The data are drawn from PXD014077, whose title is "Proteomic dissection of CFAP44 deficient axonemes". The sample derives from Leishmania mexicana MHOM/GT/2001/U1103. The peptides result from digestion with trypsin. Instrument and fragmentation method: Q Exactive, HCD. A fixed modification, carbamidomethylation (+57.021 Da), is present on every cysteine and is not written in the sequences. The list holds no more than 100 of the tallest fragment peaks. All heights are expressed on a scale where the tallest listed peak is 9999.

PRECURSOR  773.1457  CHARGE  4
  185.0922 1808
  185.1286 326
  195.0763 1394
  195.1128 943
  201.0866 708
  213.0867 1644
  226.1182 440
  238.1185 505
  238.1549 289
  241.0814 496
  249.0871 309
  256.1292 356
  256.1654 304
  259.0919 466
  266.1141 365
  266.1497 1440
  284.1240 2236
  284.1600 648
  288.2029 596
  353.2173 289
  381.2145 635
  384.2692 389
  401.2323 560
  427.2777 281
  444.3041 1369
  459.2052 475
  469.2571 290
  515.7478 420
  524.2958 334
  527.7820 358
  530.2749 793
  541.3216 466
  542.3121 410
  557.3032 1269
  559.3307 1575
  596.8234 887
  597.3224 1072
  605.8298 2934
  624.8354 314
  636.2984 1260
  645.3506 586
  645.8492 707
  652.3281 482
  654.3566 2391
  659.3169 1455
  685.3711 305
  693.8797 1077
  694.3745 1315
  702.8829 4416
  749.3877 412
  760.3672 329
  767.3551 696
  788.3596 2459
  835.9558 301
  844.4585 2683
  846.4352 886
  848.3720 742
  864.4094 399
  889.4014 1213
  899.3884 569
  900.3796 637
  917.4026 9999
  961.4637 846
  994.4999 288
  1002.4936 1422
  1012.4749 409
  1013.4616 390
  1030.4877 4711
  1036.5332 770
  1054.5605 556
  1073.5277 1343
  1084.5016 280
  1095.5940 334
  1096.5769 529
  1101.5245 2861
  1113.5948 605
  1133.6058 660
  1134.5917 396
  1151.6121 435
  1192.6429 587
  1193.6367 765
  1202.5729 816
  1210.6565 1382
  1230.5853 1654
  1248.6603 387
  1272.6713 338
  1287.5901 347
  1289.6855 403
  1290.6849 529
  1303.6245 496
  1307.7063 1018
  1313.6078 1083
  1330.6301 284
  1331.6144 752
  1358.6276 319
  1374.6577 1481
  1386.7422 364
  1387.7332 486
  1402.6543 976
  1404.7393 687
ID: RIMEEEELAETAPSVPPPPQTIDDLRR - 99%
Modifications: none | Chemical formula: C132H217N37O46S | Calculated monoisotopic mass: 3088.5499 Da | Cleavages seen: 15 of 26 | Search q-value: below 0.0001 | Taxon: Leishmania mexicana
Marked peaks: 185.0922 internal PS, 185.1286 internal LA, 195.1128 internal PP, 201.0866 internal AE, 226.1182 internal PQ, 238.1185 internal APS-H2O, 241.0814 internal EE-H2O, 256.1292 internal APS, 259.0919 internal EE, 266.1497 internal PSV-H2O, 284.1600 internal PSV, 381.2145 internal PSVP, 401.2323 b3+, 427.2777 y3-NH3+, 444.3041 y3+, 459.2052 b7++, 515.7478 b8++, 530.2749 b4+, 541.3216 y4-H2O+, 557.3032 y9++, 559.3307 y4+, 596.8234 y10-H2O++, 597.3224 y10-NH3++, 605.8298 y10++, 645.3506 y11-H2O++, 645.8492 y11-NH3++, 652.3281 internal PPQTID, 654.3566 y11++, 659.3169 b5+, 693.8797 y12-H2O++, 694.3745 y12-NH3++, 702.8829 y12++, 760.3672 a6+, 788.3596 b6+, 844.4585 y15++, 899.3884 b7-H2O+, 900.3796 b7-NH3+, 917.4026 b7+, 1002.4936 a8+, 1012.4749 b8-H2O+, 1013.4616 b8-NH3+, 1030.4877 b8+, 1073.5277 a9+, 1084.5016 b9-NH3+, 1095.5940 y9-H2O+, 1096.5769 y9-NH3+, 1101.5245 b9+, 1113.5948 y9+, 1151.6121 y21++, 1192.6429 y10-H2O+, 1193.6367 y10-NH3+, 1210.6565 y10+, 1289.6855 y11-H2O+, 1290.6849 y11-NH3+, 1303.6245 a11+, 1307.7063 y11+, 1313.6078 b11-H2O+, 1331.6144 b11+, 1374.6577 a12+, 1386.7422 y12-H2O+, 1387.7332 y12-NH3+, 1402.6543 b12+